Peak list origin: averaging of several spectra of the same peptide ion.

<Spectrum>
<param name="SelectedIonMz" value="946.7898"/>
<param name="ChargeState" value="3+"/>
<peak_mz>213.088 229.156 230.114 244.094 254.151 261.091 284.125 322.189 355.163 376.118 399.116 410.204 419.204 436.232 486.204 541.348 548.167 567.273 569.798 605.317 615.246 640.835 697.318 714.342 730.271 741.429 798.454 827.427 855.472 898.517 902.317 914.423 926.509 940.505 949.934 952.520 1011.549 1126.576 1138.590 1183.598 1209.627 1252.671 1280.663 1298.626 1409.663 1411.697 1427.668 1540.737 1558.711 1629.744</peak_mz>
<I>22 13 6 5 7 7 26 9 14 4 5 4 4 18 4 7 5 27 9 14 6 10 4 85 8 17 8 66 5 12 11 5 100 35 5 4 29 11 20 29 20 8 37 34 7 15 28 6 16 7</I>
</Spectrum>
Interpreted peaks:
213.088 → internal-PD
244.094 → internal-GDA
254.151 → b3-H2O
261.091 → internal-ME
284.125 → internal-PDA
322.189 → y2
355.163 → internal-PDAA
376.118 → internal-MED
419.204 → y3-NH3
436.232 → y3
486.204 → internal-PDAAM
541.348 → b5
567.273 → y4
569.798 → b11++
605.317 → b12++
615.246 → internal-PDAAME
640.835 → b13++
697.318 → y5-NH3
714.342 → y5
741.429 → b7
798.454 → b8
827.427 → y6
898.517 → a9
914.423 → b18++
926.509 → b9
940.505 → y7
949.934 → b19++
1011.549 → y8
1126.576 → y9
1138.590 → b11
1183.598 → y10
1209.627 → b12
1252.671 → a13
1280.663 → b13
1298.626 → y11
1409.663 → y12-H2O
1411.697 → b14
1427.668 → y12
1540.737 → b15
1558.711 → y13
1629.744 → y14
Proposed peptide: ATVIRAEGQPDAAMEDGDALIFMNFR (confidence 99%)
Modified residues: none | Formula: C122H192N34O40S2 | Cleavages seen: 18 of 25 | Source protein: 2,3-bisphosphoglycerate-independent phosphoglycerate mutase (gpmI, P37689)

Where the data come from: The sample is from Escherichia coli. Tandem mass spectra were obtained by HCD.